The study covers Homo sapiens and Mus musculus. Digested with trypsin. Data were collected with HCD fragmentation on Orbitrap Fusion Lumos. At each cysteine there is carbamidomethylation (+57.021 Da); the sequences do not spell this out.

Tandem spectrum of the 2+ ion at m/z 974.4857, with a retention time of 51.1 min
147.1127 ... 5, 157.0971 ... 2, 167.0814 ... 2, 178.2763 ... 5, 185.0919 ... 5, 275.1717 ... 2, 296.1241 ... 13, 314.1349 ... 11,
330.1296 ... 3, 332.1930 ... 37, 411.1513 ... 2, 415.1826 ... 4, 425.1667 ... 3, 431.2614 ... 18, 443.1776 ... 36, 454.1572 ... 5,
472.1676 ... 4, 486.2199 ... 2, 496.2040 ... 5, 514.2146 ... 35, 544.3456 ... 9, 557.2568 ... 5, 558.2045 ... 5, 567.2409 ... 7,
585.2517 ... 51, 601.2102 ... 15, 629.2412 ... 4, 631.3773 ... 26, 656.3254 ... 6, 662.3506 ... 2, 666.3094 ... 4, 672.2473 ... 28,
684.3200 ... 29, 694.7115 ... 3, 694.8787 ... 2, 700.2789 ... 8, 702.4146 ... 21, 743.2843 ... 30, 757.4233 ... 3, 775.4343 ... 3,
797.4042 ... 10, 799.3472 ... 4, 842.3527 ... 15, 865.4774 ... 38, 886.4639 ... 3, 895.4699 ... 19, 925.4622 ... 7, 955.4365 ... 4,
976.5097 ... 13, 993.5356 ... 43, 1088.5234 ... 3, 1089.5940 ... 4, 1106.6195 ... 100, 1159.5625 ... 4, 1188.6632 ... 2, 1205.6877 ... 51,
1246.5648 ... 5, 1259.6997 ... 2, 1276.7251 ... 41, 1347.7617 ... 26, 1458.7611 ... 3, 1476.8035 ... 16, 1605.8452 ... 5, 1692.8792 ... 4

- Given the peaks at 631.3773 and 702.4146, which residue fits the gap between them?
  The separation is 71.0373, consistent with alanine (A) at residue mass 71.0371.

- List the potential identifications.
  [Carbamyl]-DPSEEAAVLQYASLVGQK
Estimated confidence: high

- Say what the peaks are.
  147.1127 is y1 | 157.0971 is internal VG | 167.0814 is internal PS-H2O | 185.0919 is internal PS | 275.1717 is y2 | 296.1241 is internal PSE-H2O | 314.1349 is internal PSE | 330.1296 is internal EEA | 332.1930 is y3 | 431.2614 is y4 | 443.1776 is internal PSEE | 454.1572 is b4-H2O | 472.1676 is b4 | 514.2146 is internal PSEEA | 544.3456 is y5 | 585.2517 is internal PSEEAA | 601.2102 is b5 | 631.3773 is y6 | 672.2473 is b6 | 702.4146 is y7 | 743.2843 is b7 | 842.3527 is b8 | 865.4774 is y8 | 886.4639 is y17-H2O++ | 895.4699 is y17++ | 955.4365 is b9 | 976.5097 is y9-NH3 | 993.5356 is y9 | 1089.5940 is y10-NH3 | 1106.6195 is y10 | 1188.6632 is y11-NH3 | 1205.6877 is y11 | 1246.5648 is b11 | 1259.6997 is y12-NH3 | 1276.7251 is y12 | 1347.7617 is y13 | 1476.8035 is y14 | 1605.8452 is y15 | 1692.8792 is y16